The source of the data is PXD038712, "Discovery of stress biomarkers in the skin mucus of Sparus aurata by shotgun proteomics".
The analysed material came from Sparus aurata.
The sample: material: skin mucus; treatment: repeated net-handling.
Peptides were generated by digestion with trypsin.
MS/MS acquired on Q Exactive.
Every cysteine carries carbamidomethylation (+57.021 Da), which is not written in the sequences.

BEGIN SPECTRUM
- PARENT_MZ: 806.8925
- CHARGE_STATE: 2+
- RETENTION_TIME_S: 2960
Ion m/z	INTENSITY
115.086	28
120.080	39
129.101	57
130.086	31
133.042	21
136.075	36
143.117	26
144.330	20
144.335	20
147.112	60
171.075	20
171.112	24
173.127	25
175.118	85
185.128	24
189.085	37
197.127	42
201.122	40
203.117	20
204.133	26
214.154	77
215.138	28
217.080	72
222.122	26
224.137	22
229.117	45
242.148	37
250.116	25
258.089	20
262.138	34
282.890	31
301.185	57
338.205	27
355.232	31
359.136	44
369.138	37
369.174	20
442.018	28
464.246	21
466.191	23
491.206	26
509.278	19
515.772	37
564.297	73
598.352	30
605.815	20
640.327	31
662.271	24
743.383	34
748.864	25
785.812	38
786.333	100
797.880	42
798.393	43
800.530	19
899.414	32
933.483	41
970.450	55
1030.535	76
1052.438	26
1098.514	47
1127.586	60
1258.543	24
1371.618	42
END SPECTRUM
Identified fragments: 129.10: y1-H2O, 130.09: y1-NH3, 133.04: Imm-C(cam), 147.11: y1, 214.15: a2, 224.14: b2-H2O, 242.15: b2, 262.14: y2, 338.21: b3-NH3, 355.23: b3, 491.21: y4, 786.33: y7, 797.88: p-H2O++, 899.41: y8, 970.45: y9, 1098.51: y11, 1258.54: y12, 1371.62: y13
What it could be: {"QLLCGAAIGTHNDDK": "99%"}
Explained intensity: 33%
Backbone bonds with an ion: 9 of 14
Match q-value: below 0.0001
Protein: Inosine-5'-monophosphate dehydrogenase (IMPDH2, A0A671YWZ2)
Neutral mass: 1611.770 Da